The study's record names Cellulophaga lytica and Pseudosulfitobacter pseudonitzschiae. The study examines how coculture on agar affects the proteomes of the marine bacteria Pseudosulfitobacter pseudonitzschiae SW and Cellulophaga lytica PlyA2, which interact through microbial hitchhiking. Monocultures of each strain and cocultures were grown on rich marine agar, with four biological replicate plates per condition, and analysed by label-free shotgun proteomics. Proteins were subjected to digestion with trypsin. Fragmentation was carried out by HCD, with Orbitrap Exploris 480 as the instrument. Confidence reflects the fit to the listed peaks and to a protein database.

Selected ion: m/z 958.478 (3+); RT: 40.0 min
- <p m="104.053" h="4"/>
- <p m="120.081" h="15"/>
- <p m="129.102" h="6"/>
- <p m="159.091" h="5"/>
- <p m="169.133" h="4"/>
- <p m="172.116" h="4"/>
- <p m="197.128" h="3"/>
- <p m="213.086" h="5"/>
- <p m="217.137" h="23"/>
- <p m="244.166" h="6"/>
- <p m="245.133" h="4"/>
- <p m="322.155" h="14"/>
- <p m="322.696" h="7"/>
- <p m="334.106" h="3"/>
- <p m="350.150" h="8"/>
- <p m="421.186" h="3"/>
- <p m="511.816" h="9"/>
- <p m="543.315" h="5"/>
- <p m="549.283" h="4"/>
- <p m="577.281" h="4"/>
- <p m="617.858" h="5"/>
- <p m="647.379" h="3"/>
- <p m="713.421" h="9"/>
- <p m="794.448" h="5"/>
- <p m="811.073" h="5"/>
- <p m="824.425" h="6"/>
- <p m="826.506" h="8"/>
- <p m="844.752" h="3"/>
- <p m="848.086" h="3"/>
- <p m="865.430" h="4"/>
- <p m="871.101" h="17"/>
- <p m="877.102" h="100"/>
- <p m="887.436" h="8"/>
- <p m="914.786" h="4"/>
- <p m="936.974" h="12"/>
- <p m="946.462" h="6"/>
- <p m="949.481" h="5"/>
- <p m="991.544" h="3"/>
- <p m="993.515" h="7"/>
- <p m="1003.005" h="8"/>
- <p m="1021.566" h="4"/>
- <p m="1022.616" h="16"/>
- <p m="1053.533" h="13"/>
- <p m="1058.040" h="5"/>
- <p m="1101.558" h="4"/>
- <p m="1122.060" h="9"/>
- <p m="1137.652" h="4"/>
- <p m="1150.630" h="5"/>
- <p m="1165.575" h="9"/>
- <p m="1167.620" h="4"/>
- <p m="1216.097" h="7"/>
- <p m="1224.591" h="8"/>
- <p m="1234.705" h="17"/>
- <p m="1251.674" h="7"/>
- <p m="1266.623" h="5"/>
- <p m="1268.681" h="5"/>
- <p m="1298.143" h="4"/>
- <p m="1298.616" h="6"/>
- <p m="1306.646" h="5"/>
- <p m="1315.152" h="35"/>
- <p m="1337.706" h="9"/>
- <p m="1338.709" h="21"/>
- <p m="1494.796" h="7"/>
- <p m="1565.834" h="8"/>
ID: MIPTTSHTLEDVNETLNAFDAIRER
Posterior probability: 0.90
Alternative assignments: none
Calculated mass: 2872.4025 Da | Matched intensity: 45% | Backbone bonds with an ion: 10 of 24 | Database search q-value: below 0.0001 | Protein: 8-amino-7-oxononanoate synthase (Celly_2722, F0RAH6) | Protein positions: 376-400 | Order not fixed by the main ion series: M1-I2, E10-D11, V12-D20, A21-R25
Peak identities: {"immonium M": 104.05, "immonium F": 120.08, "a2": 217.14, "b2": 245.13, "y5²⁺": 322.70, "y14²⁺": 824.43, "y22³⁺": 844.75, "y23³⁺": 877.10, "y16²⁺": 946.46, "y17²⁺": 1003.01, "y18²⁺": 1053.53, "y19²⁺": 1122.06, "y20²⁺": 1165.58, "y21²⁺": 1216.10, "y22²⁺": 1266.62, "y23-NH3²⁺": 1306.65, "y23²⁺": 1315.15}